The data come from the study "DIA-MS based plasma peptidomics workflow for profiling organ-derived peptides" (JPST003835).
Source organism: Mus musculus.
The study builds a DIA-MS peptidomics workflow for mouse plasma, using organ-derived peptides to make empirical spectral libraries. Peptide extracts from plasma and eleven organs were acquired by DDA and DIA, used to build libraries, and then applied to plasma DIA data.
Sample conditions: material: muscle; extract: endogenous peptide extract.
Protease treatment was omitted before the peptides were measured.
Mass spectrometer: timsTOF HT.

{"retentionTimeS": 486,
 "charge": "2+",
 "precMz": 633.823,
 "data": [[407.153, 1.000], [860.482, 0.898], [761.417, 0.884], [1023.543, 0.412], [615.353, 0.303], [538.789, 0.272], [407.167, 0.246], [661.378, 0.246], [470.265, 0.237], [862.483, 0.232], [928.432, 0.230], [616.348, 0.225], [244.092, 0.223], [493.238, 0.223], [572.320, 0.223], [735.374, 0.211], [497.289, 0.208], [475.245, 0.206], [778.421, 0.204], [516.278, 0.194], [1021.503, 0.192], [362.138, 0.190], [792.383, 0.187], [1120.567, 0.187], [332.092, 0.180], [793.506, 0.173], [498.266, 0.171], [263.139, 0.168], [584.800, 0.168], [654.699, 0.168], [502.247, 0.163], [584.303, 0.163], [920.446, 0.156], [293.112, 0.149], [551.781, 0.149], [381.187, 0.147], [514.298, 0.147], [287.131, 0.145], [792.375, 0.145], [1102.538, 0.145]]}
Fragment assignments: y4 = 475.245, y7 = 761.417, y8 = 860.482, y9 = 1023.543, b2 = 244.092, b3 = 407.153, b6 = 735.374, b7 = 792.383, b8 = 920.446, b9 = 1021.503, b10 = 1120.567, b9-H2O++ = 502.247, b10-H2O = 1102.538, b10-H2O++ = 551.781, int YV = 263.139, int EY = 293.112
Leading candidate: NEYVTKGQTVQ
Reliability: high
Molecular formula: C54H87N15O20; Explained intensity: 52%; Backbone bonds with an ion: 8 of 10; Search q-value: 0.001; Order not fixed by the main ion series: N1-E2, T5-K6